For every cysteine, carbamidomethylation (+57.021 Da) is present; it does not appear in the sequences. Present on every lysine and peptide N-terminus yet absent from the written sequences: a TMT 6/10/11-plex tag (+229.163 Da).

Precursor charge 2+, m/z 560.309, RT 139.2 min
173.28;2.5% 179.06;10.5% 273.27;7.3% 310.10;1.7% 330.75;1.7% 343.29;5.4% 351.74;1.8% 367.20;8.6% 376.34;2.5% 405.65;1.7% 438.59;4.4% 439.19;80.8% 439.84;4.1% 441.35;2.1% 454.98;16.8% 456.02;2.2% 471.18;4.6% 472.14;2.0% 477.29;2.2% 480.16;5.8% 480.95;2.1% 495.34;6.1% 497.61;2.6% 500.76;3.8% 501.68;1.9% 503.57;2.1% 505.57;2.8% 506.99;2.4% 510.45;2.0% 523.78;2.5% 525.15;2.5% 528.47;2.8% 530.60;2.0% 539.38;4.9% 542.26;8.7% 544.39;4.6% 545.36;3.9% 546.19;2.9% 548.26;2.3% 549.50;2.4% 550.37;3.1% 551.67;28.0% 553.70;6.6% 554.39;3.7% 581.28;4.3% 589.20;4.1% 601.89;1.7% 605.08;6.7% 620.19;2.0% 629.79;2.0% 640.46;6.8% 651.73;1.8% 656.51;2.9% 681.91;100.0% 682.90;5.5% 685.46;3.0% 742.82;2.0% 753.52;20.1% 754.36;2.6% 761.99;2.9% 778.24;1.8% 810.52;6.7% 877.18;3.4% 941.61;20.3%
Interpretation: LPVTIGMC
Conf.: 0.99
Not ruled out: none found
Calculated mass: 1118.6031 Da
Explained intensity: 26%
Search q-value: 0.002
Source protein: Uncharacterized protein (PAPYR_7483, A0ABQ8UD57)
Position in protein: 288-295
Species: Paratrimastix pyriformis
Neutral mass: 1118.603 Da
Peptide ends: one end was not made by the enzyme
Peak identities: {"179.06": "y1", "310.10": "y2", "343.29": "b1", "367.20": "y3", "480.16": "y4", "539.38": "b3", "551.67": "precursor-H2O++", "581.28": "y5", "640.46": "b4", "753.52": "b5", "754.36": "b5 M+1", "810.52": "b6", "941.61": "b7"}

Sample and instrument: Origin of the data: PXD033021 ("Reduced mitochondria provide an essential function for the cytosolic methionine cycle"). Source species: Paratrimastix pyriformis. Recorded for this sample: material: cells; tmt channels: differential centrifugation subcellular fractions (LOPIT). The digestion used trypsin. The mass spectrometer used was Orbitrap Fusion, with CID as the fragmentation method. Fragment masses are of low resolution, good to about 0.5 m/z.